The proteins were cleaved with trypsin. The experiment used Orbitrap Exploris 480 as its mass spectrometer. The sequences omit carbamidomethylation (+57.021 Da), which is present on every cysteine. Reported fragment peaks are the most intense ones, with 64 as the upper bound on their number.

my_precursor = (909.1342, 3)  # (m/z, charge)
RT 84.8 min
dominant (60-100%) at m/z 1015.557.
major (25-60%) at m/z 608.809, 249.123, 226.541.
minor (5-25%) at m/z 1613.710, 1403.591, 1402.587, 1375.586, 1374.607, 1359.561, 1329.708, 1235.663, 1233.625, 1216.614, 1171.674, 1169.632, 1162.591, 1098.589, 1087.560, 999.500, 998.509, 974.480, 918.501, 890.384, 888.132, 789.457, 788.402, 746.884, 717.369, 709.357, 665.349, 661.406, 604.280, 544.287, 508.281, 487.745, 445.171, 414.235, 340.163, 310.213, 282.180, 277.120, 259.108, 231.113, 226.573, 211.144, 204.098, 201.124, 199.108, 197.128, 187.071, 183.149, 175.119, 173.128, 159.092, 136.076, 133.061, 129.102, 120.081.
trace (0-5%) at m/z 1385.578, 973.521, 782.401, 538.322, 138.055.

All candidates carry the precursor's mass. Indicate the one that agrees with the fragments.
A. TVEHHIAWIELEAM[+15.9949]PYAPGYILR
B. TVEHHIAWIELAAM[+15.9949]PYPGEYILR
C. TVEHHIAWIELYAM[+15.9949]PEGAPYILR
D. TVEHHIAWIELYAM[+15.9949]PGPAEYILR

TVEHHIAWIELYAM[+15.9949]PEGAPYILR, choice C. The b and y ions that match come to 14 for A, 13 for B, 22 for C and 20 for D.

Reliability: 0.99
Peak annotations: 175.119: y1, 661.406: y5, 789.457: y7, 918.501: y8, 1015.557: y9, 508.281: y9 2+, 1162.591: y10, 1233.625: y11, 201.124: b2, 604.280: b5, 717.369: b6, 788.402: b7, 974.480: b8, 487.745: b8 2+, 1087.560: b9, 544.287: b9 2+, 1216.614: b10, 608.809: b10 2+, 1329.708: b11, 665.349: b11 2+, 746.884: b12 2+, 782.401: b13 2+, 1098.589: y10-CH4SO, 1169.632: y11-CH4SO, 173.128: a2, 187.071: int EG, 136.076: immonium Y, 159.092: immonium W